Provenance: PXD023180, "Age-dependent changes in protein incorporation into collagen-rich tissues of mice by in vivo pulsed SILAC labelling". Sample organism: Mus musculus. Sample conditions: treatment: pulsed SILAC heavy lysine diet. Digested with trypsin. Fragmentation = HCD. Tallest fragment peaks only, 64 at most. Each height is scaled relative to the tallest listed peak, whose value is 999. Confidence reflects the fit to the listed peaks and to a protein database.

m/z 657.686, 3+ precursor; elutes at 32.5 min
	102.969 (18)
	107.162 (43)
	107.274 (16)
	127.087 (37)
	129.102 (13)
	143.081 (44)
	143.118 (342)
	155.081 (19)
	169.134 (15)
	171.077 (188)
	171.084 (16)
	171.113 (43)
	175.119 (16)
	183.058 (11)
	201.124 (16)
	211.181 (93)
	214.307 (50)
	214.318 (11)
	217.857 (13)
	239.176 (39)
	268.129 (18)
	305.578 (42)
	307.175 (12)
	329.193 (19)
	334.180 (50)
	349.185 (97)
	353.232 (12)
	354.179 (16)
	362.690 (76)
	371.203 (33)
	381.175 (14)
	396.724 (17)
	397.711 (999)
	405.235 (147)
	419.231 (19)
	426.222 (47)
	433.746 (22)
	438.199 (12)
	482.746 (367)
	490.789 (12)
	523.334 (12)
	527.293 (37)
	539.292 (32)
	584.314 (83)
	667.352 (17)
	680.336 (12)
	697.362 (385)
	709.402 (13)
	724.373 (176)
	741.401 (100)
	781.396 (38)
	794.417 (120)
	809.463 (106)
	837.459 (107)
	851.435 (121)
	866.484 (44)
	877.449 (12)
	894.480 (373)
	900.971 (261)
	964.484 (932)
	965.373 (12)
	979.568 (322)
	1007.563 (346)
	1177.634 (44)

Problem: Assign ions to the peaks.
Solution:
y1 +R	175.119
y3 +GP	329.193
y5 +PT	527.293
y6 +G	584.314
y7 +P[Oxidation]	697.362
y7^2	349.185
y8 +P	794.417
y8^2	397.711
y9 +G	851.435
y9^2	426.222
y10 +P[Oxidation]	964.484
y10^2	482.746
y11^2 +I	539.292
y18^2	900.971
b2 +GI	171.113
b5 +PVR	523.334
b7 +GE	709.402
b8 +Q	837.459
b8^2	419.231
b9 +G	894.480
b10 +I	1007.563
b12 +P[Oxidation]G	1177.634
y7-NH3	680.336
b9-NH3	877.449
a2	143.118
a8	809.463
a9	866.484
a10	979.568
int(GP-CO)	127.087
int(P[Oxidation]G-CO)	143.081
int(GP)	155.081
int(P[Oxidation]G)	171.077
int(P[Oxidation]GP)	268.129
int(PVR)	353.232
int(P[Oxidation]GPP[Oxidation])	381.175
int(P[Oxidation]GPP[Oxidation]G)	438.199
int(PVRGEQ)	667.352

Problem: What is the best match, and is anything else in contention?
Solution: {"GIPVRGEQGIP[Oxidation]GPP[Oxidation]GPTGPR": 0.90}

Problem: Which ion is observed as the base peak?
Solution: Identity of m/z 397.711: y8^2 - the last 8 residues (PPGPTGPR), charge 2+.